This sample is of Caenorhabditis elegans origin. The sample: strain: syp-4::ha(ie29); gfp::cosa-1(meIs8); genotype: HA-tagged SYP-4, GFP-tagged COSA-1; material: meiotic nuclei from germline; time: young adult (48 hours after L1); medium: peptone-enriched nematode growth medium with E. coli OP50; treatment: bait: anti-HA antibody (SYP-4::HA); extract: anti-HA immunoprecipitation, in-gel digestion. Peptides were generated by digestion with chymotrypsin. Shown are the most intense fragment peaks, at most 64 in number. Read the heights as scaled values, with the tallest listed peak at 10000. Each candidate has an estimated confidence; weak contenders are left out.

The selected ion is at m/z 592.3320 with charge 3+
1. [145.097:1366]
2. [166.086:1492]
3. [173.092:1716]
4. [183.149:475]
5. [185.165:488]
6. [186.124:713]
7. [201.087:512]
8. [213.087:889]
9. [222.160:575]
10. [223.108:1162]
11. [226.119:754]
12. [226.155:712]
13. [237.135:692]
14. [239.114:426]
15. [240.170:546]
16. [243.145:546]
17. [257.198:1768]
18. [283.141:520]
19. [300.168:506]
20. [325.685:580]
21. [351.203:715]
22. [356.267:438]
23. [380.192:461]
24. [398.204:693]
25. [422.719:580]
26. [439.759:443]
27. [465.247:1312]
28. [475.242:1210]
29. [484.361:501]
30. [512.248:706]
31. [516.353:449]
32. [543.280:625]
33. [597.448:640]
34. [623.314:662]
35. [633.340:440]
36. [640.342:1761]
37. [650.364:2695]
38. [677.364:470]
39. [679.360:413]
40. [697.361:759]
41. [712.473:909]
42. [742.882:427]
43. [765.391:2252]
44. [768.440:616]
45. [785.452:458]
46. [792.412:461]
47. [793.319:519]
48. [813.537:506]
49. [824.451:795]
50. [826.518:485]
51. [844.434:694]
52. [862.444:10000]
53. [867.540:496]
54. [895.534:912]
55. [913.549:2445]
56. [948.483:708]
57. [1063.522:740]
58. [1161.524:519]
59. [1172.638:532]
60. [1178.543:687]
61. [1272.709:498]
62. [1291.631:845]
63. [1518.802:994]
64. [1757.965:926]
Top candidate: KKKVIDNSPDGKNKGF 98%
Modified residues: none; Calculated mass: 1773.9737 Da; Precursor mass error: +0.2 ppm; Matched intensity: 69%; Backbone bonds with an ion: 12 of 15; Source protein: T-complex protein 1 subunit zeta (cct-6, P46550); Protein positions: 278-293; Protein's organism: Caenorhabditis elegans; Precursor neutral mass: 1773.974 Da; Order not fixed by the main ion series: K3-V4, G11-K12
Annotation:
1. [145.097:1366] (n/a)
2. [166.086:1492] (y(1)+)
3. [173.092:1716] (n/a)
4. [183.149:475] (n/a)
5. [185.165:488] (n/a)
6. [186.124:713] (int(GK))
7. [201.087:512] (n/a)
8. [213.087:889] (int(PD))
9. [222.160:575] (n/a)
10. [223.108:1162] (y(2)+)
11. [226.119:754] (n/a)
12. [226.155:712] (n/a)
13. [237.135:692] (n/a)
14. [239.114:426] (n/a)
15. [240.170:546] (b(2)-NH3+)
16. [243.145:546] (int(KN))
17. [257.198:1768] (b(2)+)
18. [283.141:520] (n/a)
19. [300.168:506] (int(GKN))
20. [325.685:580] (y(6)++)
21. [351.203:715] (y(3)+)
22. [356.267:438] (int(KKV))
23. [380.192:461] (n/a)
24. [398.204:693] (int(PDGK))
25. [422.719:580] (y(8)-H2O++)
26. [439.759:443] (n/a)
27. [465.247:1312] (y(4)+)
28. [475.242:1210] (y(9)++)
29. [484.361:501] (b(4)+)
30. [512.248:706] (int(PDGKN))
31. [516.353:449] (n/a)
32. [543.280:625] (n/a)
33. [597.448:640] (b(5)+)
34. [623.314:662] (n/a)
35. [633.340:440] (y(6)-NH3+)
36. [640.342:1761] (int(PDGKNK))
37. [650.364:2695] (y(6)+)
38. [677.364:470] (n/a)
39. [679.360:413] (n/a)
40. [697.361:759] (n/a)
41. [712.473:909] (b(6)+)
42. [742.882:427] (n/a)
43. [765.391:2252] (y(7)+)
44. [768.440:616] (b(14)-NH3++)
45. [785.452:458] (n/a)
46. [792.412:461] (n/a)
47. [793.319:519] (n/a)
48. [813.537:506] (n/a)
49. [824.451:795] (n/a)
50. [826.518:485] (b(7)+)
51. [844.434:694] (y(8)-H2O+)
52. [862.444:10000] (y(8)+)
53. [867.540:496] (n/a)
54. [895.534:912] (b(8)-H2O+)
55. [913.549:2445] (b(8)+)
56. [948.483:708] (n/a)
57. [1063.522:740] (y(10)+)
58. [1161.524:519] (y(11)-NH3+)
59. [1172.638:532] (n/a)
60. [1178.543:687] (y(11)+)
61. [1272.709:498] (n/a)
62. [1291.631:845] (y(12)+)
63. [1518.802:994] (y(14)+)
64. [1757.965:926] (n/a)